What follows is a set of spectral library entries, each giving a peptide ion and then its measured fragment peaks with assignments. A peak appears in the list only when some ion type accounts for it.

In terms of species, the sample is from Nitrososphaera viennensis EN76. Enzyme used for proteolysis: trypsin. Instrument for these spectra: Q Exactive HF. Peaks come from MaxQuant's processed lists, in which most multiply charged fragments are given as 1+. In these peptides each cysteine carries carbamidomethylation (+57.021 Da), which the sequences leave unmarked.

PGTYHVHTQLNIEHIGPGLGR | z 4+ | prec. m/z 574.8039
```
175.119:3 [y1];
237.135:3 [int HV];
250.151:6 [y5++];
256.129:3 [b3];
267.110:3 [int EH];
402.246:3 [y4];
459.199:3 [int GTYH];
499.299:26 [y5];
528.258:4 [a5];
539.294:4 [y6-NH3];
556.253:9 [b5];
556.320:100 [y6];
655.320:8 [b6];
669.404:38 [y7];
764.383:5 [a7];
792.378:8 [b7];
806.463:28 [y8];
875.415:3 [b8-H2O];
893.428:3 [b8];
935.505:12 [y9];
1003.475:4 [b9-H2O];
1021.486:8 [b9];
1048.589:5 [y10];
1134.569:9 [b10];
1162.633:9 [y11];
1220.617:5 [a11];
1230.598:11 [b11-H2O];
1248.612:41 [b11];
1275.717:9 [y12];
1333.703:5 [a12];
1343.683:5 [b12-H2O];
1361.698:18 [b12];
1386.753:5 [y13-NH3];
1403.776:5 [y13];
1472.723:17 [b13-H2O];
1490.737:33 [b13];
1504.824:12 [y14];
1599.803:6 [a14];
1609.785:7 [b14-H2O];
1623.871:10 [y15-H2O];
1627.798:24 [b14];
1641.883:16 [y15];
1740.952:6 [y16];
1797.902:3 [b16];
1878.010:6 [y17];
2142.119:7 [y19];
2181.128:12 [y20-H2O];
2199.143:26 [y20];
2296.197:17 [prec]
```
Match probability: 99%

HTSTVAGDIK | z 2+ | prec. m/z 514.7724
```
72.081:3 [imm(V)];
84.081:14 [imm(K-NH3)];
86.097:50 [imm(L/I)];
110.072:100 [imm(H)];
129.102:35 [y1-H2O];
130.086:20 [y1-NH3];
147.113:47 [y1];
211.119:7 [a2];
221.103:3 [b2-H2O];
239.114:34 [b2];
242.186:5 [y2-H2O];
244.093:3 [int AGD];
260.197:56 [y2];
326.145:2 [b3];
343.161:3 [int VAGD];
359.191:2 [int STVA];
427.193:2 [b4];
432.245:4 [y4];
498.266:3 [a5];
503.282:11 [y5];
508.250:8 [b5-H2O];
526.262:8 [b5];
579.288:3 [b6-H2O];
597.299:5 [b6];
602.353:5 [y6];
654.322:3 [b7];
703.395:6 [y7];
751.335:28 [b8-H2O];
769.346:36 [b8];
790.430:30 [y8];
864.420:7 [b9-H2O];
882.428:2 [b9];
891.477:25 [y9]
```
Match probability: 99%